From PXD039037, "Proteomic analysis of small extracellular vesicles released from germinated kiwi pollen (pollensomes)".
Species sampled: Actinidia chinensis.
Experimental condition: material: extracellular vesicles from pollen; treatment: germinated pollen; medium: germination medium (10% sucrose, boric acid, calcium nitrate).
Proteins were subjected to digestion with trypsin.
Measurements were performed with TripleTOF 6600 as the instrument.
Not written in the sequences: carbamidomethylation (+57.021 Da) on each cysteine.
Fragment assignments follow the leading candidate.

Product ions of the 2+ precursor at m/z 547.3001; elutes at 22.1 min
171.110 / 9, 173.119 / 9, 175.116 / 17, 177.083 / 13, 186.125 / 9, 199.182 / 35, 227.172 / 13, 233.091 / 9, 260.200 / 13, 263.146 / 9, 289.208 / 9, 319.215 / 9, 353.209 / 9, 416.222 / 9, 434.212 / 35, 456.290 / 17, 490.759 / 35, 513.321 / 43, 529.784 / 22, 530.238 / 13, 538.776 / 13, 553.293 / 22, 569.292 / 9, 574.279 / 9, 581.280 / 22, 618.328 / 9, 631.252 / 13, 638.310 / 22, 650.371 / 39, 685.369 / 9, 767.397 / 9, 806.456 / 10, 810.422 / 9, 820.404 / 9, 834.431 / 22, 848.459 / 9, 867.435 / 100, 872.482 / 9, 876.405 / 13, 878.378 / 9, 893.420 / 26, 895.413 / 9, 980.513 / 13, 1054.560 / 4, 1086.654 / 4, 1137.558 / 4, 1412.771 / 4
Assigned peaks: 175.116 -> y1 | 456.290 -> y4 | 513.321 -> y5 | 650.371 -> y6 | 867.435 -> y8 | 434.212 -> y8 2+ | 980.513 -> y9 | 490.759 -> y9 2+ | 227.172 -> b2 | 581.280 -> b5 | 638.310 -> b6 | 848.459 -> b8 | 199.182 -> a2 | 553.293 -> a5 | 538.776 -> precursor-NH3 2+
Best match: LLGCHGPLAR
Chance of being right: 99%
Elemental formula: C47H80N16O12S | Calculated monoisotopic mass: 1092.5862 Da | Precursor error: -0.5 ppm | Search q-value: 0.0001 | Protein match: 60S ribosomal protein L10 (CEY00_Acc14783, A0A2R6QSR1) | Location: 195-204 | Protein's organism: Actinidia chinensis